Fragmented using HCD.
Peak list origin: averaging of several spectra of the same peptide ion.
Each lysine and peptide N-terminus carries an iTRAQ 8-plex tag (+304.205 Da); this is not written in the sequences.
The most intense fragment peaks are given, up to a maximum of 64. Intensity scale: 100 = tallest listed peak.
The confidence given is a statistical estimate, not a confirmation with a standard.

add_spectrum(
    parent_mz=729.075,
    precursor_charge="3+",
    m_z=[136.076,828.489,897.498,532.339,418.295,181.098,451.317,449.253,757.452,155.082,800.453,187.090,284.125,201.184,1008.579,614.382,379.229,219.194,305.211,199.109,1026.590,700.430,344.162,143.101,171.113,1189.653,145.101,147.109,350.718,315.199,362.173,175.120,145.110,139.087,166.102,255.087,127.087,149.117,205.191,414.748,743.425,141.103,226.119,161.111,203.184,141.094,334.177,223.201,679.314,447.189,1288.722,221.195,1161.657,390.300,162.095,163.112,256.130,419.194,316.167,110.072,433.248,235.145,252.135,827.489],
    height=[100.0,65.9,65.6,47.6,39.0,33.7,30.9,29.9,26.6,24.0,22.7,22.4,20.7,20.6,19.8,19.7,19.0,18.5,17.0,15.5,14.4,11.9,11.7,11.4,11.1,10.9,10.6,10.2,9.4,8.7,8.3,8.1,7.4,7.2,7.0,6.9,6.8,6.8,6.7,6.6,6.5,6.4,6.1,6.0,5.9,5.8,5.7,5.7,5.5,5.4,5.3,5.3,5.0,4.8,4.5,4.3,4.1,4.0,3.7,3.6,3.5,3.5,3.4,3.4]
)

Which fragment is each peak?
[(451.317, "y1 +K"), (614.382, "y2 +Y"), (743.425, "y3 +E"), (800.453, "y4 +G"), (897.498, "y5 +P"), (449.253, "y5^2"), (418.295, "b1 +I"), (532.339, "b2 +N"), (700.430, "b4 +PA"), (757.452, "b5 +G"), (828.489, "b6 +A"), (1026.590, "b8 +PT"), (1189.653, "b9 +Y"), (1288.722, "b10 +V"), (1008.579, "b8-18"), (390.300, "a1"), (1161.657, "a9"), (127.087, "internal PG-28"), (155.082, "internal PG"), (171.113, "internal PT-28"), (181.098, "internal PT-18"), (199.109, "internal PT"), (226.119, "internal PAG"), (284.125, "internal PGE"), (344.162, "internal PTY-18"), (362.173, "internal PTY"), (447.189, "internal PGEY"), (136.076, "Imm-Y"), (305.211, "cleaved tag")]

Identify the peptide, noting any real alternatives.
INPAGAPTYVPGEYK
How sure: firm

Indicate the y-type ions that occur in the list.
y1, y2, y3, y4 and y5.

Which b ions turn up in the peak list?
b1, b2, b4, b5, b6, b8, b9 and b10.